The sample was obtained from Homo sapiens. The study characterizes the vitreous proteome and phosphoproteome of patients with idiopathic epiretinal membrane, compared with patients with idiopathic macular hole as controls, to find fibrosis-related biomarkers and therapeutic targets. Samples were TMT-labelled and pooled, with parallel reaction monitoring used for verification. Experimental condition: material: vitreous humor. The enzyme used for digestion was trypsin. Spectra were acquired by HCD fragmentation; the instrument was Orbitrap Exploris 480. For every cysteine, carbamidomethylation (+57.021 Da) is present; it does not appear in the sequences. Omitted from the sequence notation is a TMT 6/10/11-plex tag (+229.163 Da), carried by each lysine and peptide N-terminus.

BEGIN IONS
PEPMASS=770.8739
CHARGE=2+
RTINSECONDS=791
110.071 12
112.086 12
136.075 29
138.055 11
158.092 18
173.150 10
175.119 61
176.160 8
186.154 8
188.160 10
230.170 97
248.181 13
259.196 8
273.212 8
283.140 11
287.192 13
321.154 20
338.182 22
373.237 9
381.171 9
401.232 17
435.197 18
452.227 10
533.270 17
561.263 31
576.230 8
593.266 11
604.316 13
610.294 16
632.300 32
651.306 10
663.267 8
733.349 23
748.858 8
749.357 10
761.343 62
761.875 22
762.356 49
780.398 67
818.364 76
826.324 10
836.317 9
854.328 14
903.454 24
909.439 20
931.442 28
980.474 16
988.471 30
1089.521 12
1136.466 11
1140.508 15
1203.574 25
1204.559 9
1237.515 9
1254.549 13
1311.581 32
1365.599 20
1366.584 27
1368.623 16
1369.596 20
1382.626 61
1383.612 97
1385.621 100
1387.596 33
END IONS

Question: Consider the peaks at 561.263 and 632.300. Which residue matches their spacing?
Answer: With a residue mass of 71.037, alanine (A) matches the gap of 71.037.

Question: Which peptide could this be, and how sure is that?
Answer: GNCAEGLGTNYR [0.99]

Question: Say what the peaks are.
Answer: 230.17 (tag ion); 818.36 (b(6)+); 780.40 (y(7)+); 761.34 (b(5)+); 175.12 (y(1)+); 762.36 (precursor-NH3++); 632.30 (b(4)+); 561.26 (b(3)+); 988.47 (b(8)+); 136.08 (imm. Y); 931.44 (b(7)+); 903.45 (a(7)+); 733.35 (a(5)+); 338.18 (y(2)+); 321.15 (y(2)-NH3+); 909.44 (y(8)+); 435.20 (y(3)-NH3+); 158.09 (y(1)-NH3+); 533.27 (a(3)+); 401.23 (b(2)+); 610.29 (y(5)+); 980.47 (y(9)+); 1140.51 (y(10)+); 287.19 (b(1)+); 1254.55 (y(11)+); 112.09 (imm. R-NH3); 1089.52 (b(9)+); 593.27 (y(5)-NH3+); 452.23 (y(3)+); 1237.52 (y(11)-NH3+); 373.24 (a(2)+); 259.20 (a(1)+)

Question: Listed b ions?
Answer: b1, b2, b3, b4, b5, b6, b7, b8 and b9.

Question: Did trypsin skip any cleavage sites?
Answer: No, none.